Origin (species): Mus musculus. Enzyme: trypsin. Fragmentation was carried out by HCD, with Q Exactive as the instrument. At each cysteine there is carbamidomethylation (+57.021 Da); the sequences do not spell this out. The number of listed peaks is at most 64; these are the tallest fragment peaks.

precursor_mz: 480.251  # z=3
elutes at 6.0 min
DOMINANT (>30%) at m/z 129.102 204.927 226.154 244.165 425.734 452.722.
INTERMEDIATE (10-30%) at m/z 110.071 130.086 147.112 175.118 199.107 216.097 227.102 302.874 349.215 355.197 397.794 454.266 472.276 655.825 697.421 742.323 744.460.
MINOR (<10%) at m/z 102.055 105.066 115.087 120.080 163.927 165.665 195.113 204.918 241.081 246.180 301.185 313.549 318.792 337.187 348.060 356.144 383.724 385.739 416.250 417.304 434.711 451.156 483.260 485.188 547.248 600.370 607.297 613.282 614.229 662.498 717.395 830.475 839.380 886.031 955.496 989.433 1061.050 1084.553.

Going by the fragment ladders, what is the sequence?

At charge 3+, a precursor m/z of 480.251 gives a neutral mass of 1437.731 Da.

y ions read from the C-terminal end; the starting point is water plus a proton (19.018):
y1 147.112: +128.094 = K
y2 244.165: +97.053 = P
y4 472.276: +228.111 = a gap consistent with D + L/I, or E + V, or M + P
y5 600.370: +128.094 = K
y6 697.421: +97.051 = P
y8 955.496: +258.075 = a gap consistent with E + E
y9 1084.553: +129.057 = E
Between the last y ion and the whole peptide (MH+): 354.19 = residues left unassigned

In the b series, reading runs from the N-terminus and begins at a proton (1.007):
b2 226.154: +225.147 = a gap consistent with K + P
b3 355.197: +129.043 = E
b5 613.282: +258.085 = a gap consistent with E + E
b6 742.323: +129.041 = E
b7 839.380: +97.057 = P

Joining the ladders at b 613.282 and y 955.496: 129.03 = E

That gives (225.147 Da)EEEEPK(228.111 Da)PK; these steps do not settle the rest.

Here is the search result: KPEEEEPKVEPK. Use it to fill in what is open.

225.147 Da is KP, whose residues add up to 225.148.
228.111 Da is VE, whose residues add up to 228.111.
Whole peptide: calculated 1437.735 Da, measured 1437.731.

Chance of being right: 99%
Marked peaks: {"imm E": 102.055, "b2-17(2+)": 105.066, "y1-18": 129.102, "y1-17": 130.086, "y1": 147.112, "b2": 226.154, "y2": 244.165, "b3-18": 337.187, "y6(2+)": 349.215, "b3": 355.197, "int. PEE": 356.144, "y4-18": 454.266, "y4": 472.276, "int. PEEE": 485.188, "y5": 600.370, "y10(2+)": 607.297, "b5": 613.282, "int. PEEEE": 614.229, "y11(2+)": 655.825, "y6": 697.421, "b6": 742.323, "b7": 839.380, "y8": 955.496, "y9": 1084.553}